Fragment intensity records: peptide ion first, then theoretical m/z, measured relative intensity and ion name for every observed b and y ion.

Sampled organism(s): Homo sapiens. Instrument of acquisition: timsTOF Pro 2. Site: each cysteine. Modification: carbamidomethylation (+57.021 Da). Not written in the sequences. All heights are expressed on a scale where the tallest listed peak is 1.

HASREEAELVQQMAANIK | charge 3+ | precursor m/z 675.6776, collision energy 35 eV
{452.2365, 1.000} <b4>
{455.7043, 0.909} <b8²⁺>
{512.2463, 0.909} <b9²⁺>
{561.7805, 0.982} <b10²⁺>
{625.8098, 0.600} <b11²⁺>
{647.3545, 0.664} <y6>
{689.8391, 0.845} <b12²⁺>
{775.4131, 0.373} <y7>
{790.8779, 0.591} <b14²⁺>
{903.4717, 0.582} <y8>
{910.4013, 0.518} <b8>
{944.4833, 0.700} <y17²⁺>
{1002.5401, 0.764} <y9>
{1023.4854, 0.664} <b9>
{1244.6667, 0.464} <y11>

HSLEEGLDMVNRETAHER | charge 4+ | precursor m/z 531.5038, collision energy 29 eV
{225.0982, 0.353} <b2>
{298.6374, 0.623} <b5²⁺>
{327.1481, 0.358} <b6²⁺>
{338.1823, 0.417} <b3>
{441.2205, 0.358} <y3>
{467.2249, 0.500} <b4>
{506.7496, 1.000} <y8²⁺>
{512.2576, 0.294} <y4>
{556.2838, 0.417} <y9²⁺>
{596.2675, 0.235} <b5>
{613.2795, 0.328} <b11²⁺>
{613.3052, 0.157} <y5>
{621.8040, 0.730} <y10²⁺>
{653.2889, 0.544} <b6>
{679.3175, 0.971} <y11²⁺>
{735.8596, 0.627} <y12²⁺>
{742.3478, 0.304} <y6>
{755.8514, 0.539} <b13²⁺>
{764.3702, 0.456} <y13²⁺>
{766.3730, 0.407} <b7>
{828.8915, 0.353} <y14²⁺>
{841.8938, 0.044} <b15²⁺>
{881.4000, 0.343} <b8>

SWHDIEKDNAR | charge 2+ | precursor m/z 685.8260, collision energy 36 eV
{411.1775, 0.869} <b3>
{475.2259, 0.893} <y4>
{526.2045, 0.869} <b4>
{603.3209, 0.560} <y5>
{639.2885, 0.381} <b5>
{732.3635, 0.428} <y6>
{768.3311, 0.690} <b6>
{845.4476, 1.000} <y7>
{960.4745, 0.774} <y8>
{1011.4531, 0.607} <b8>
{1097.5334, 0.619} <y9>
{1196.5331, 0.833} <b10>

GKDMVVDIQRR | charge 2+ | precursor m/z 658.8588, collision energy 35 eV
{301.1506, 0.835} <b3>
{432.1911, 0.738} <b4>
{531.2595, 0.087} <b5>
{572.3627, 1.000} <y4>
{687.3896, 0.641} <y5>
{745.3549, 0.708} <b7>
{786.4581, 0.699} <y6>
{885.5265, 0.592} <y7>
{1142.5986, 0.223} <b10>

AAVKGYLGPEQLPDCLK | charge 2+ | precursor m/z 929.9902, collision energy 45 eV
{242.1499, 0.820} <b3>
{427.2664, 1.000} <b5>
{590.3297, 0.620} <b6>
{632.3073, 0.730} <y5>
{703.4138, 0.650} <b7>
{745.3913, 0.510} <y6>
{760.4352, 0.640} <b8>
{986.5306, 0.460} <b10>
{1099.5452, 0.510} <y9>
{1114.5891, 0.440} <b11>
{1156.5667, 0.620} <y10>
{1227.6732, 0.240} <b12>
{1269.6508, 0.570} <y11>
{1489.7356, 0.650} <y13>

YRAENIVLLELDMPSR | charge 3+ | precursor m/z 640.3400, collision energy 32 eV
{480.7446, 0.552} <y8²⁺>
{490.2442, 0.406} <y4>
{536.8111, 0.482} <b9²⁺>
{601.3324, 0.461} <b10²⁺>
{605.2712, 0.524} <y5>
{634.2944, 0.629} <b5>
{718.3552, 0.636} <y6>
{747.3784, 1.000} <b6>
{846.4468, 0.629} <b7>
{847.3978, 0.322} <y7>
{959.5309, 0.301} <b8>
{960.4819, 0.329} <y8>
{1072.6150, 0.469} <b9>
{1073.5659, 0.301} <y9>
{1201.6576, 0.427} <b10>

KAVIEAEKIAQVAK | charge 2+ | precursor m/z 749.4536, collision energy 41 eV
{299.2078, 0.534} <b3>
{412.2918, 0.979} <b4>
{445.2769, 0.351} <y4>
{516.3140, 0.270} <y5>
{541.3344, 1.000} <b5>
{612.3715, 0.236} <b6>
{629.3981, 0.304} <y6>
{741.4141, 0.378} <b7>
{757.4930, 0.135} <y7>
{869.5091, 0.304} <b8>
{886.5356, 0.473} <y8>
{957.5728, 0.406} <y9>
{1053.6302, 0.284} <b10>
{1086.6154, 0.344} <y10>
{1181.6888, 0.304} <b11>
{1199.6995, 0.203} <y11>
{1280.7573, 0.392} <b12>
{1351.7944, 0.331} <b13>
{1369.8049, 0.358} <y13>